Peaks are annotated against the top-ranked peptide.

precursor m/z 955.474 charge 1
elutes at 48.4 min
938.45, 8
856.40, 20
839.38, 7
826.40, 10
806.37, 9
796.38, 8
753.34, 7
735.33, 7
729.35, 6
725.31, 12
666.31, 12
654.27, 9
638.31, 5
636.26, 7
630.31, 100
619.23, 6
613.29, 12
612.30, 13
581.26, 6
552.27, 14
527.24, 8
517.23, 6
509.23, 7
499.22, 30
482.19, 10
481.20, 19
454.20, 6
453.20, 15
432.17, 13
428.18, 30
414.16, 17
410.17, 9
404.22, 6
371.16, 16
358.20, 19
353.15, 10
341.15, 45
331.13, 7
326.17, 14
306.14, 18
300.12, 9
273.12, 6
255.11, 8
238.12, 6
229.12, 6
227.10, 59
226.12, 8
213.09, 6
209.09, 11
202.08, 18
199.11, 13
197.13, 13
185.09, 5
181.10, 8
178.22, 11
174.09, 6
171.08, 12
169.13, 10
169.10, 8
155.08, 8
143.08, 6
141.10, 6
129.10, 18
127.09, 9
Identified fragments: 169.13 is a2, 197.13 is b2, 255.11 is int NSA-H2O, 273.12 is int NSA, 326.17 is b3, 331.13 is int ENS, 341.15 is int PEN, 404.22 is y4, 428.18 is int PENS, 453.20 is int PEPE, 499.22 is int PENSA, 552.27 is b5, 612.30 is y6-H2O, 613.29 is y6-NH3, 630.31 is y6, 638.31 is a6, 654.27 is int PEPENS, 666.31 is b6, 735.33 is b7-H2O, 753.34 is b7, 806.37 is b8-H2O, 839.38 is y8-NH3, 856.40 is y8, 938.45 is parent-NH3
Best hit: VPEPENSAL
Conf.: 0.99
Could also be: none close
Formula: C41H66N10O16 | Share of listed intensity explained: 48% | Bonds covered: 6 of 8 | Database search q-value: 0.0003 | Protein: 26S proteasome non-ATPase regulatory subunit 2 (PSMD2, Q13200) | Location: 240-248 | Measured neutral mass: 954.467 Da | Order not shown by the fragments: P4-E5, A8-L9

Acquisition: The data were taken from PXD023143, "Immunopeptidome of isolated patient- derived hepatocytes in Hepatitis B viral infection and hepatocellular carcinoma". The sample was obtained from Homo sapiens. The sample: extract: HLA-I bound peptides (immunoprecipitation). The samples were not digested with a protease. Instrument used: Orbitrap Fusion Lumos. Fragmentation used: HCD.